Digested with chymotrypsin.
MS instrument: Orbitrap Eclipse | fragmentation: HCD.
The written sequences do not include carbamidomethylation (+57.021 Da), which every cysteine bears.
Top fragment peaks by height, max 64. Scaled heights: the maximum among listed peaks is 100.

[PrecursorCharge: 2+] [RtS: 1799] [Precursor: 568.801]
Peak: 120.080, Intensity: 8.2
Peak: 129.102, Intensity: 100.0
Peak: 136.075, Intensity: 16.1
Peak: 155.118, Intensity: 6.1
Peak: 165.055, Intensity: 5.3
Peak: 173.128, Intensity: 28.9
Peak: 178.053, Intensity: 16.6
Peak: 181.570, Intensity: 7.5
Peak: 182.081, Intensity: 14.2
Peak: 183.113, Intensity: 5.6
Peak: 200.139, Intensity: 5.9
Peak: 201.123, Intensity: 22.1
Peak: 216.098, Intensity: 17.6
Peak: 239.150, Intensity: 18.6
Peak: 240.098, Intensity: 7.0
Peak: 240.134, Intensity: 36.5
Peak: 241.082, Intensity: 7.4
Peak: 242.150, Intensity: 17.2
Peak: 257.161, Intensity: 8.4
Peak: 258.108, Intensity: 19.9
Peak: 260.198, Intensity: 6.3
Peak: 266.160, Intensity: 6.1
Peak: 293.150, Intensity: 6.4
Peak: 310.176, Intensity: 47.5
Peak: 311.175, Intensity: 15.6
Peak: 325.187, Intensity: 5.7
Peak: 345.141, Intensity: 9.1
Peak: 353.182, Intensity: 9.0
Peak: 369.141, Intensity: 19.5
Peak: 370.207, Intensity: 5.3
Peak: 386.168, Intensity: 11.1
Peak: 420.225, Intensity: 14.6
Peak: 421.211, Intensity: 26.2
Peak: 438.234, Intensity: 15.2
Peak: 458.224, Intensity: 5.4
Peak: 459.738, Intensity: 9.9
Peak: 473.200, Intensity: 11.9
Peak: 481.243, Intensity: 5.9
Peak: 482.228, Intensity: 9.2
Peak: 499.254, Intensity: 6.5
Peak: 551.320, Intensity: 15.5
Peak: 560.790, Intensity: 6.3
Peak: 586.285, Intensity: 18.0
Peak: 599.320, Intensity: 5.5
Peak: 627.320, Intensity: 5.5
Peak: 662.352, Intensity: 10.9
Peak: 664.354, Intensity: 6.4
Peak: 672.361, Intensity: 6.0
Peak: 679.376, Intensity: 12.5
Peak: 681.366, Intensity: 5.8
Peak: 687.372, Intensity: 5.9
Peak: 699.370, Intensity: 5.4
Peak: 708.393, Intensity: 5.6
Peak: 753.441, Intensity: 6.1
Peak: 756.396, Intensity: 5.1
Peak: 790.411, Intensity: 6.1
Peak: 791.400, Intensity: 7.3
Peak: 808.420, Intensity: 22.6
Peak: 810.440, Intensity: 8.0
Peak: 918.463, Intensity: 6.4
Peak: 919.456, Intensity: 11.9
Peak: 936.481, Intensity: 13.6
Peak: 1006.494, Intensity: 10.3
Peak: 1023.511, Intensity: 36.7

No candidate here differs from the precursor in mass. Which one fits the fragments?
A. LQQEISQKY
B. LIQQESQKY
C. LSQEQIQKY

It is C, LSQEQIQKY. Series b and y, matched ions: 8 for A, 5 for B and 12 for C.

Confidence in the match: firm
Peak labels:
| m/z | ion |
|---|---|
| 136.075 | immonium Y |
| 173.128 | a2 |
| 182.081 | y1 |
| 183.113 | b2-18 |
| 201.123 | b2 |
| 216.098 | int. SQ |
| 240.098 | int. QE-18 |
| 242.150 | int. QI |
| 257.161 | int. QK |
| 258.108 | int. QE |
| 293.150 | y2-17 |
| 310.176 | y2 |
| 311.175 | b3-18 |
| 345.141 | int. SQE |
| 370.207 | int. QIQ |
| 386.168 | int. QEQ |
| 420.225 | y3-18 |
| 421.211 | y3-17 |
| 438.234 | y3 |
| 458.224 | b4 |
| 459.738 | y7-18^2+ |
| 473.200 | int. SQEQ |
| 499.254 | int. QEQI |
| 551.320 | y4 |
| 586.285 | b5 |
| 662.352 | y5-17 |
| 679.376 | y5 |
| 699.370 | b6 |
| 790.411 | y6-18 |
| 791.400 | y6-17 |
| 808.420 | y6 |
| 918.463 | y7-18 |
| 919.456 | y7-17 |
| 936.481 | y7 |
| 1006.494 | y8-17 |
| 1023.511 | y8 |